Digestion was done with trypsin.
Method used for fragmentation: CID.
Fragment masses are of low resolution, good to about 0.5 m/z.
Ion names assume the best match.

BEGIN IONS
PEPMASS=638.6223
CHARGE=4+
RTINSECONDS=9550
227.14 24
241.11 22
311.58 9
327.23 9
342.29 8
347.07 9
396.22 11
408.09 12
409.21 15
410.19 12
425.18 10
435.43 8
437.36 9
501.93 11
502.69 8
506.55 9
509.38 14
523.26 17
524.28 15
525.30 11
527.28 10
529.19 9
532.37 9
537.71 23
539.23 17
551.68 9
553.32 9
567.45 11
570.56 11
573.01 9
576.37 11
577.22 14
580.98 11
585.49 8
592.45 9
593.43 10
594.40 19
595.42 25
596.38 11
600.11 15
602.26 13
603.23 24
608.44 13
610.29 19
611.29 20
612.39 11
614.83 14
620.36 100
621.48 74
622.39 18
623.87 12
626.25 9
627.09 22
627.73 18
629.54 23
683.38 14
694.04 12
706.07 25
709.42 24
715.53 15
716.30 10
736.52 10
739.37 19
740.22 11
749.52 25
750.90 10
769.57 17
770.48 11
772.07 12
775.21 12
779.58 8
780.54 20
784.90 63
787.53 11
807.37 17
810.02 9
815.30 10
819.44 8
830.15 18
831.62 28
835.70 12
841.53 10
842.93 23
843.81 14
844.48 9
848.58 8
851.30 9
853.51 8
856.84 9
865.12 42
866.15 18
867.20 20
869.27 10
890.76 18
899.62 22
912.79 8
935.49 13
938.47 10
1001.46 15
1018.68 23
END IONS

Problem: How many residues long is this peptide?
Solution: A total of 24 residues.

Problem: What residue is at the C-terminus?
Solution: Lysine (K).

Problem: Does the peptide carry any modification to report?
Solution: Yes, the peptide has a heavy SILAC label on K1 and a heavy SILAC label on K24.

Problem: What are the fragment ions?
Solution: 396.22 y4 | 709.42 y7 | 739.37 y14++ | 775.21 y15++ | 831.62 y16++ | 867.20 y17++ | 819.44 b7 | 830.15 b15++ | 780.54 y8 or b14++

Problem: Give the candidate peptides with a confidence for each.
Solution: K[+8.0142]VVQDQIALAINEEVLALEAAGIK[+8.0142]
Est. probability: 99%

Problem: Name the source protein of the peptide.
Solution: 5-methyltetrahydropteroyltriglutamate--homocysteine methyltransferase (metE, A6QE38), residues 560 to 583.

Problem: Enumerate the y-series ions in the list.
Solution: y4, y7, y14, y15, y16 and y17.